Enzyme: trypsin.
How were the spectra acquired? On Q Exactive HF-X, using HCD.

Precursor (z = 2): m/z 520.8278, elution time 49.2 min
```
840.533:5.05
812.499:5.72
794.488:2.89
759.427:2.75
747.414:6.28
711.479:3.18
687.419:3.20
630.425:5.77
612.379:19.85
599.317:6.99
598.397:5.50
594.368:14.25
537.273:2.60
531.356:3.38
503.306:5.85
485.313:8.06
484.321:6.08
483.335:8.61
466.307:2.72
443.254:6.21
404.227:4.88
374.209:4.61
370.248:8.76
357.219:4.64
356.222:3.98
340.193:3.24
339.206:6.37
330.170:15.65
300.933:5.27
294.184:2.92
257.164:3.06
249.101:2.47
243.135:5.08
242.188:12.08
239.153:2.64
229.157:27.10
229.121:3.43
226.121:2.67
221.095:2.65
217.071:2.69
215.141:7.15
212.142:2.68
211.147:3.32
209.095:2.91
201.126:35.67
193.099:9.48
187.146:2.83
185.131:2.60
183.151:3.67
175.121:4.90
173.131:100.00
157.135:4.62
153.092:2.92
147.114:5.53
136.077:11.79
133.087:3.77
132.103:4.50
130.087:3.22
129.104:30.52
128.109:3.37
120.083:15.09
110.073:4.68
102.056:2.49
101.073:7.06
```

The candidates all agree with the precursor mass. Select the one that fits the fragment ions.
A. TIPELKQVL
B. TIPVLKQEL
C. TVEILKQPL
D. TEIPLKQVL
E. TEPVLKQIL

C; TVEILKQPL.

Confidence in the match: 99%
Marked peaks:
173.13,a2
201.13,b2
229.16,y2
330.17,b3
242.19,int LK
370.25,int LKQ
483.34,int ILKQ
485.31,y4
215.14,int EI-28
101.07,immonium Q
339.21,y3-18
443.25,b4
484.32,int EILK
812.50,b7
598.40,y5
243.14,int EI
840.53,y7
357.22,y3
132.10,y1
356.22,int EIL
229.12,int VE
211.15,y2-18
340.19,y3-17
711.48,y6
257.16,int KQ
794.49,b7-18
226.12,int QP
102.06,immonium E